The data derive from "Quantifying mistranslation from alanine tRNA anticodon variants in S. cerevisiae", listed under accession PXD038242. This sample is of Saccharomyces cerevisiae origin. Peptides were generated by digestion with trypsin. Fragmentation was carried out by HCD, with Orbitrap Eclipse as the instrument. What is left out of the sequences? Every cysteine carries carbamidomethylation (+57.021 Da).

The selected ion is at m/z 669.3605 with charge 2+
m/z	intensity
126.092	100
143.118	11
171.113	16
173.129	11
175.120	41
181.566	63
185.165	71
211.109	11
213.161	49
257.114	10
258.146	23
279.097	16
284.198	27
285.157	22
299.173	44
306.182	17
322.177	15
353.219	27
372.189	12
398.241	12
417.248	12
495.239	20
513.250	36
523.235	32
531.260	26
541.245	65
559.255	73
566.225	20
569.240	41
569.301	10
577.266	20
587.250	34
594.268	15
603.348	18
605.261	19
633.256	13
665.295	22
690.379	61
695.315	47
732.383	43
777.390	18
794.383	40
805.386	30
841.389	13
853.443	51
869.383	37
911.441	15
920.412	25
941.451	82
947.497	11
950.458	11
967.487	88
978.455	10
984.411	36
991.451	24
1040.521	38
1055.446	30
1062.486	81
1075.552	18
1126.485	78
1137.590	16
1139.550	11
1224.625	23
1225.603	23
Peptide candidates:
* ISK[+42.0106]NYSSVIER (confidence 0.99)
Theoretical neutral mass: 1336.6987 Da; Error: +5.8 ppm; Matched intensity: 24%; Bonds covered: 8 of 10; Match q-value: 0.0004; Measured neutral mass: 1336.706 Da; Residues the ladder does not order: S7-V8, I9-E10
Interpreted peaks: 126.092 (imm. K(ac)-NH3), 143.118 (imm. K(ac)), 173.129 (a2), 175.120 (y1), 353.219 (b3-H2O), 417.248 (y3), 569.301 (y9++), 603.348 (y5), 690.379 (y6), 853.443 (y7), 950.458 (y8-NH3), 967.487 (y8), 1137.590 (y9), 1224.625 (y10)
Probably co-isolated: IVAADGFVEM[+15.9949]DR (2+, m/z 669.83): 213.161 (b2), 284.198 (b3), 566.225 (y4), 665.295 (y5), 869.383 (y7), 984.411 (y8), 1055.446 (y9), 1126.485 (y10)